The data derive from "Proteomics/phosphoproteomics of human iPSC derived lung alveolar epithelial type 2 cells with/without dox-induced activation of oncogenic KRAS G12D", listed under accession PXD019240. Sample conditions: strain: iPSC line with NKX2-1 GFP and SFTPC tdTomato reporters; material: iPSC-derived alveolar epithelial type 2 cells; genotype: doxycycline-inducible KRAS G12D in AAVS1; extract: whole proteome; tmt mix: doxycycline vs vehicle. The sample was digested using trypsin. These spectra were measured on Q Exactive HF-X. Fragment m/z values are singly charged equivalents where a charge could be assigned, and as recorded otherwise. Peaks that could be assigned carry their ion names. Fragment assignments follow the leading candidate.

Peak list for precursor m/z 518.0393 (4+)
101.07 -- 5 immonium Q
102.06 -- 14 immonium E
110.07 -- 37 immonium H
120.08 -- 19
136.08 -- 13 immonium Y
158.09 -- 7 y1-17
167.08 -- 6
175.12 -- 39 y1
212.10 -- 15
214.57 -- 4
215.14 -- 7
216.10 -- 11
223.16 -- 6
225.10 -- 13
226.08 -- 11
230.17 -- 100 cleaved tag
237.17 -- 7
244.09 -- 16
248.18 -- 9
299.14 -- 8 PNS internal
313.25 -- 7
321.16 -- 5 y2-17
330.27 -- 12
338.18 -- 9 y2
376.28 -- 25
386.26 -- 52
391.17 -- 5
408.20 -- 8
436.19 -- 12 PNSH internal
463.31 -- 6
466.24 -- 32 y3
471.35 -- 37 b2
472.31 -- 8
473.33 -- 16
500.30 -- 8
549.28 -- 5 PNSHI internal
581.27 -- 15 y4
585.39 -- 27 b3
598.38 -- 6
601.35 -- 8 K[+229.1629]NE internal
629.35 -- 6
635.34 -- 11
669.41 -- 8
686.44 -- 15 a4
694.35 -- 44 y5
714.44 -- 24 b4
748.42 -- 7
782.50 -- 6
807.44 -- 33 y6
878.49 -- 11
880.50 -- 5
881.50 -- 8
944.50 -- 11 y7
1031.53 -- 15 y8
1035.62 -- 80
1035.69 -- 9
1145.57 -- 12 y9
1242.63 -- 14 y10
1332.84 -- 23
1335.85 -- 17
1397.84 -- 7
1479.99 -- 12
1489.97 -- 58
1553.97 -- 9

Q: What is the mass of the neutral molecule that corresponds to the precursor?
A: 2068.128 Da, calculated as (m/z − 1.00728) × 4.

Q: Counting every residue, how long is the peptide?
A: It has 15 residues.

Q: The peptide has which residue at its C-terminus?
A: Arginine, symbol R.

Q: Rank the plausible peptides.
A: LK[+229.1629]NEIPNSHILDQYR, 0.99

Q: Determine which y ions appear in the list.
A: y1, y2, y3, y4, y5, y6, y7, y8, y9 and y10.

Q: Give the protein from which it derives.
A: Cystathionine beta-synthase (CBS, P35520), residues 210 to 224.

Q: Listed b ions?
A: b2, b3 and b4.